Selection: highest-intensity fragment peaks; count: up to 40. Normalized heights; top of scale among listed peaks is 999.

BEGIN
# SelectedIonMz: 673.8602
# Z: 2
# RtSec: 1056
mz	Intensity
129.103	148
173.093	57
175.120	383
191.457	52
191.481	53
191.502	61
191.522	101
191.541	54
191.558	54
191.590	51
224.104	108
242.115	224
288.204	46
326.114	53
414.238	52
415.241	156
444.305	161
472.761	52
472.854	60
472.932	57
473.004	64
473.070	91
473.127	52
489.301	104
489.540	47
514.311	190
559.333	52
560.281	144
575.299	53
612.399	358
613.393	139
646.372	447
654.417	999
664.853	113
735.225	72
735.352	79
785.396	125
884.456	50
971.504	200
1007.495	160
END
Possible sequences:
#1 ATSVSVQDDRIR, probability 0.90
Mods: none
Calculated mass: 1345.6950 Da
Mass error: +8.1 ppm
Share of listed intensity explained: 23%
Backbone bonds with an ion: 5 of 11
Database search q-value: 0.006
Assignments: 175.120 = y1, 242.115 = b3-18, 444.305 = y3, 785.396 = y6-17, 664.853 = p-18(2+), 173.093 = b2, 414.238 = internal VSVQ, 559.333 = y4, 884.456 = y7-17, 288.204 = y2

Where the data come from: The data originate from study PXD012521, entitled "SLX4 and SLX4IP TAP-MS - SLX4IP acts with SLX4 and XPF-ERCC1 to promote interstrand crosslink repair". Taxonomy: Homo sapiens. Recorded for this sample: strain: HEK293T; material: cells; treatment: untreated; extract: tandem affinity purification (streptavidin and S-protein beads). Digestion enzyme: trypsin. Acquisition: HCD on Q Exactive.